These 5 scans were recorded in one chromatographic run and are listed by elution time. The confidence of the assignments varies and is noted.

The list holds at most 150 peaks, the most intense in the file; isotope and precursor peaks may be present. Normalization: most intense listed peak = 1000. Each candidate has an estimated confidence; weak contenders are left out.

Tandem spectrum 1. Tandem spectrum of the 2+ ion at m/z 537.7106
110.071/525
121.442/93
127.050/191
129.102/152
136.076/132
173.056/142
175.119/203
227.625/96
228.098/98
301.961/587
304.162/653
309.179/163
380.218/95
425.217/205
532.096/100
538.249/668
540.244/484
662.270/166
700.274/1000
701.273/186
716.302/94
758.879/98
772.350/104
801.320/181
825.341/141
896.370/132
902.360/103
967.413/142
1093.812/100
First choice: GDTTC[Carbamidomethyl]DSYR
Reliability: 99%
Mass error: -1.6 ppm
Intensity explained: 37%
Termini: one end was not made by the enzyme
Fragment annotation: 700.27 [y5] | 540.24 [y4] | 425.22 [y3] | 175.12 [y1] | 701.27 [y5 13C] | 801.32 [y6] | 173.06 [b2] | 136.08 [Imm-Y] | 902.36 [y7]

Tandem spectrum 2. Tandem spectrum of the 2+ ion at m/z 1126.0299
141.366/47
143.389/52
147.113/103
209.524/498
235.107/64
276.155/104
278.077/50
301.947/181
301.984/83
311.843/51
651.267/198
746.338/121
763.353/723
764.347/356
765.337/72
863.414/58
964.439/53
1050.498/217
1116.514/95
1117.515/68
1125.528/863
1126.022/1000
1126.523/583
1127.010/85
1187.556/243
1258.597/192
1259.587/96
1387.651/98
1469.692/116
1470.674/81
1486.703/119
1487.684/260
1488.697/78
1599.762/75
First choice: SFETGEIVEAHSSLPSSSEEK via the M+1 peak
Reliability: 99%
Intensity explained: 75%
Fragment annotation: 1126.02 [precursor++ 13C] | 1125.53 [precursor++] | 763.35 [y7] | 1126.52 [precursor++ 13C2] | 1487.68 [b14] | 1187.56 [y11] | 1050.50 [y10] | 651.27 [b6] | 1258.60 [y12] | 746.34 [b7-H2O] | 1486.70 [y14] | 1469.69 [b14-H2O] | 276.16 [y2] | 147.11 [y1] | 1387.65 [y13] | 1116.51 [precursor-H2O++] | 1488.70 [b14 13C] | 1599.76 [y15] | 235.11 [b2] | 863.41 [b8]

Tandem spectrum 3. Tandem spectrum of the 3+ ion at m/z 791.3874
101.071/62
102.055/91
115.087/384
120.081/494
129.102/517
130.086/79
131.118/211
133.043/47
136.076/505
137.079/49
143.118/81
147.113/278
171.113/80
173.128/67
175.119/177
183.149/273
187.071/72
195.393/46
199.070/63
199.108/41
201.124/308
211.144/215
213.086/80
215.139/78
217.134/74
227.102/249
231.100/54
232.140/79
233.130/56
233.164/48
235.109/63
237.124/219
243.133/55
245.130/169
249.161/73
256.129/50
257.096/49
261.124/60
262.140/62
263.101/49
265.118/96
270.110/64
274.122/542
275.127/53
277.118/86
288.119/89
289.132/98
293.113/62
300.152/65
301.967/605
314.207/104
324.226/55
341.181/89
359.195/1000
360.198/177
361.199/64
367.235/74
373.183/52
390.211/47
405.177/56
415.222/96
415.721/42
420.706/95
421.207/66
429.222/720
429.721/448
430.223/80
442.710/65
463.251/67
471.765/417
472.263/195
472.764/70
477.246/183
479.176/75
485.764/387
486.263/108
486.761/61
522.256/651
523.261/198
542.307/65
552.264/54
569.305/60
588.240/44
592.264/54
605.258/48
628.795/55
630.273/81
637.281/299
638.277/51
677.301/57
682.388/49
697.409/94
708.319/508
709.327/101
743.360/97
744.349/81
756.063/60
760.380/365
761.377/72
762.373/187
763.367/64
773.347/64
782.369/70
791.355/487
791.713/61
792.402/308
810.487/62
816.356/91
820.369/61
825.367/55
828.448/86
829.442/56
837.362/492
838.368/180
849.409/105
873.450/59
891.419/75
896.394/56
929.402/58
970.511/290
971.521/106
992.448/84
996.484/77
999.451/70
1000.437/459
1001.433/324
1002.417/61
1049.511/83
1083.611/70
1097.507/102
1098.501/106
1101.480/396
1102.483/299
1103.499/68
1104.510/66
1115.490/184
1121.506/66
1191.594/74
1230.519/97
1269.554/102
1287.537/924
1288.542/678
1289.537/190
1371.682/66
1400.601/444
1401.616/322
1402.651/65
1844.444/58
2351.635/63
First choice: IC[Carbamidomethyl]KPFNPLLGETYEADYPDK via the M+2 peak
Reliability: 99%
Intensity explained: 66%
Fragment annotation: 359.20 [y3] | 1287.54 [y11] | 429.22 [b7++] | 1288.54 [y11 13C] | 522.26 [y4] | 274.12 [b2] | 129.10 [y1-H2O] | 708.32 [y6] | 136.08 [Imm-Y] | 120.08 [Imm-F] | 837.36 [y7] | 1000.44 [y8] | 429.72 [b7++ 13C] | 1400.60 [y12] | 1101.48 [y9] | 485.76 [b8++] | 760.38 [b6] | 1001.43 [y8 13C] | 1401.62 [y12 13C] | 637.28 [y5] | 1102.48 [y9 13C] | 970.51 [b8] | 147.11 [y1] | 183.15 [int. PL-CO] | 237.12 [int. TY-CO] | 211.14 [int. PL] | 523.26 [y4 13C] | 1289.54 [y11 13C2] | 477.25 [b8-NH3++] | 838.37 [y7 13C] | 360.20 [y3 13C] | 245.13 [int. PF] | 486.26 [b8++ 13C] | 971.52 [b8 13C] | 709.33 [y6 13C] | 289.13 [int. C[Carbamidomethyl]K] | 1230.52 [y10] | 743.36 [b6-NH3] | 265.12 [int. TY] | 420.71 [b7-NH3++] | 102.06 [Imm-E] | 288.12 [int. GET] | 341.18 [y3-H2O] | 143.12 [int. LG-CO] | 213.09 [int. PD] | 430.22 [b7++ 13C2] | 171.11 [int. LG] | 130.09 [y1-NH3] | 479.18 [int. YEAD] | 217.13 [int. PF-CO] | 187.07 [int. GE] | 761.38 [b6 13C] | 1083.61 [b9] | 421.21 [b7-NH3++ 13C] | 542.31 [b9++] | 270.11 [int. GET-H2O] | 361.20 [y3 13C2] | 293.11 [int. YE] | 262.14 [y2] | 486.76 [b8++ 13C2] | 261.12 [int. YP] | 569.31 [int. PFNPL] | 233.13 [int. YP-CO] | 324.23 [int. PLL] | 231.10 [int. ET] | 275.13 [b2 13C] | 137.08 [Imm-Y 13C] | 682.39 [int. PFNPLL] | 133.04 [Imm-C(cam)]

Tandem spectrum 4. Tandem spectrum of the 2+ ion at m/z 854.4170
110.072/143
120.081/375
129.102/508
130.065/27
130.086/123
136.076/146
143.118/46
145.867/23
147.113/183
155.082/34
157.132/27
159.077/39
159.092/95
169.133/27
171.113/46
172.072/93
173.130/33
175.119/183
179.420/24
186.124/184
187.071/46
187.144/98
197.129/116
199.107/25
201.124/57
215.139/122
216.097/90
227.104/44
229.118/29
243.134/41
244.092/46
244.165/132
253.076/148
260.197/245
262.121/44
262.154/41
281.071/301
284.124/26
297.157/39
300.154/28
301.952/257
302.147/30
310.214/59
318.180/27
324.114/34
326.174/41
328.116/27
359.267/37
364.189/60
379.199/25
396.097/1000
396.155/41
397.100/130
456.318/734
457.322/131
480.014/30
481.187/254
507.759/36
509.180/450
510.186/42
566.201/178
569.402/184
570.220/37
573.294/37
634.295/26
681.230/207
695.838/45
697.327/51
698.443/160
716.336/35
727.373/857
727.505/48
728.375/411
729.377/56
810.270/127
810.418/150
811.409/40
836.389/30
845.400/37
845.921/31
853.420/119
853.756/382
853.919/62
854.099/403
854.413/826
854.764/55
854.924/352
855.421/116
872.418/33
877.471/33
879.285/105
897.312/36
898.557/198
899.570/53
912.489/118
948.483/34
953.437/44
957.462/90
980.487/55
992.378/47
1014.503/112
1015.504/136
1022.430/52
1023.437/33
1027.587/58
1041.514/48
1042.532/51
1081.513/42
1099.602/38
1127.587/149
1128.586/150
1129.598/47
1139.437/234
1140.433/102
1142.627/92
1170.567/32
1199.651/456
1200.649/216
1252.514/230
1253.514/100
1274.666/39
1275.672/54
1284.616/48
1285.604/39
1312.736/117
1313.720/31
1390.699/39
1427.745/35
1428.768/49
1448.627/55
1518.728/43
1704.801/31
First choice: C[Pyro-carbamidomethyl]HDLGDESIELPVLK
Reliability: 75%
Fragment annotation: 396.10 [b3] | 854.41 [precursor++] | 456.32 [y4] | 129.10 [y1-H2O] | 1199.65 [y11] | 509.18 [b4] | 281.07 [b2] | 481.19 [a4] | 260.20 [y2] | 1139.44 [b10] | 1252.51 [b11] | 1200.65 [y11 13C] | 681.23 [b6] | 898.56 [y8] | 569.40 [y5] | 147.11 [y1] | 566.20 [b5] | 698.44 [y6] | 253.08 [a2] | 110.07 [Imm-H] | 457.32 [y4 13C] | 397.10 [b3 13C] | 810.27 [b7] | 130.09 [y1-NH3] | 215.14 [int. IE-CO] | 1312.74 [y12] | 197.13 [int. PV] | 879.29 [b8-H2O] | 1140.43 [b10 13C] | 1253.51 [b11 13C] | 1142.63 [y10] | 310.21 [int. LPV] | 201.12 [int. SI] | 1448.63 [b13] | 992.38 [b9-H2O] | 143.12 [int. LG-CO] | 171.11 [int. LG] | 510.19 [b4 13C] | 243.13 [int. IE] | 359.27 [y3] | 570.22 [b10++] | 845.40 [precursor-H2O++] | 897.31 [b8] | 1427.75 [y13] | 173.13 [int. SI-CO] | 229.12 [int. DL] | 169.13 [int. PV-CO]

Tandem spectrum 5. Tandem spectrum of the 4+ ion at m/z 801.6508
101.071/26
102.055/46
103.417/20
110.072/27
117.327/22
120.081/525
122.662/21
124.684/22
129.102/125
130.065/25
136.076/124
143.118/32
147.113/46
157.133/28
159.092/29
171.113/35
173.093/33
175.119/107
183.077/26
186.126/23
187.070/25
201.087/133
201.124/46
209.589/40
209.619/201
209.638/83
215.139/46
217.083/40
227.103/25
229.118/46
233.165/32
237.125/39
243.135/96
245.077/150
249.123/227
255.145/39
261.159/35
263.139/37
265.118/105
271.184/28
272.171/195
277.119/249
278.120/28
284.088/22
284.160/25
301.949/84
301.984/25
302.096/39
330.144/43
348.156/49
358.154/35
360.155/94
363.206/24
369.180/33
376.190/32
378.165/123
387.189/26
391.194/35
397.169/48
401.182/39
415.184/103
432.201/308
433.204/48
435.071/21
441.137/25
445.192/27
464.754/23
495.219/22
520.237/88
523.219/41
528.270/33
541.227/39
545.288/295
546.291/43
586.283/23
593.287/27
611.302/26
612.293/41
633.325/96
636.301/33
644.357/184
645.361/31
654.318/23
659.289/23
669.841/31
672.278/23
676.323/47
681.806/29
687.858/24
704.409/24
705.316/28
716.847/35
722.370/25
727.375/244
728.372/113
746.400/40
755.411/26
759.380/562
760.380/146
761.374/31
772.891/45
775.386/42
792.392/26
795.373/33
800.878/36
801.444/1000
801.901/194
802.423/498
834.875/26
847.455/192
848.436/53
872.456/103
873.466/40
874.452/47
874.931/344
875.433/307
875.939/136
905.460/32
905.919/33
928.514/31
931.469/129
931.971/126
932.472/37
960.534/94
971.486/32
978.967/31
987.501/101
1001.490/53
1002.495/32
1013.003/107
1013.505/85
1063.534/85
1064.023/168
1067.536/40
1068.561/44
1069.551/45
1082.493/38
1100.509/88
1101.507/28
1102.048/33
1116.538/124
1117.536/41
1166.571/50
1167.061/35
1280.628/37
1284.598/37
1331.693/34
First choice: EAFAEASSHAVSDKPSVIFIDEIDVLC[Carbamidomethyl]PR via the M+1 peak
Reliability: 90%
Intensity explained: 31%
Fragment annotation: 759.38 [y6] | 120.08 [Imm-F] | 432.20 [y3] | 545.29 [y4] | 272.17 [y2] | 644.36 [y5] | 760.38 [y6 13C] | 201.09 [b2] | 1116.54 [y9] | 175.12 [y1] | 872.46 [y7] | 415.18 [y3-NH3] | 987.50 [b19++] | 1100.51 [b11] | 1001.49 [y8] | 348.16 [b3] | 433.20 [y3 13C] | 102.06 [a1] | 330.14 [b3-H2O] | 546.29 [y4 13C] | 1117.54 [y9 13C] | 873.47 [y7 13C] | 255.15 [y2-NH3] | 401.18 [b4-H2O] | 1082.49 [b11-H2O] | 173.09 [a2] | 528.27 [y4-NH3] | 1002.50 [y8 13C] | 376.19 [int. FID] | 645.36 [y5 13C] | 978.97 [b19-NH3++] | 1101.51 [b11 13C] | 110.07 [Imm-H] | 183.08 [b2-H2O] | 284.16 [int. PSV]

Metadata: Organism: Arabidopsis thaliana. Proteolysis: trypsin. Acquired on Q Exactive HF with HCD.